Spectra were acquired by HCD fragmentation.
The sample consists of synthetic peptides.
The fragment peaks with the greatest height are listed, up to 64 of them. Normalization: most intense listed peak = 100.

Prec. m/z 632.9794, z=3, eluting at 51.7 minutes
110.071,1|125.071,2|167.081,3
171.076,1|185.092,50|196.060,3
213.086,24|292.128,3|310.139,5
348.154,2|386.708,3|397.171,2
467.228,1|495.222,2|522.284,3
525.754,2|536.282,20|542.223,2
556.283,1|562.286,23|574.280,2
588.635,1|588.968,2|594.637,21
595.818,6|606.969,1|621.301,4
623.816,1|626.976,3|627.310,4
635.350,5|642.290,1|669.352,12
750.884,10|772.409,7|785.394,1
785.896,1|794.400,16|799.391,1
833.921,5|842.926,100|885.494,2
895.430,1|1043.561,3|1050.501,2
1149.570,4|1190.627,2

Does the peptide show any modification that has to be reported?
No modifications to list.

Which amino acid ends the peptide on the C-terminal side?
R (arginine).

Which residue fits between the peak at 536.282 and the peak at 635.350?
The two peaks differ by 99.068; this matches valine (V), residue mass 99.068.

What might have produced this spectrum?
DPPSYFFGTIHVPYTR (0.99)

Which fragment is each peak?
842.926 → y14^2
185.092 → a2
213.086 → b2
562.286 → y14^3
594.637 → y15^3
536.282 → y4
794.400 → y13^2
669.352 → y11^2
750.884 → y12^2
772.409 → y6
595.818 → y10^2
635.350 → y5
310.139 → b3
833.921 → y14-H2O^2
627.310 → p-NH3^3
386.708 → y6^2
522.284 → y9^2
1043.561 → y9
626.976 → p-H2O^3
292.128 → b3-H2O
397.171 → b4
1190.627 → y10
495.222 → internal-PSYF
542.223 → b5-H2O
885.494 → y7
348.154 → internal-PSY
785.896 → y13-H2O^2 M+1
642.290 → internal-PSYFF
110.071 → H immonium
785.394 → y13-H2O^2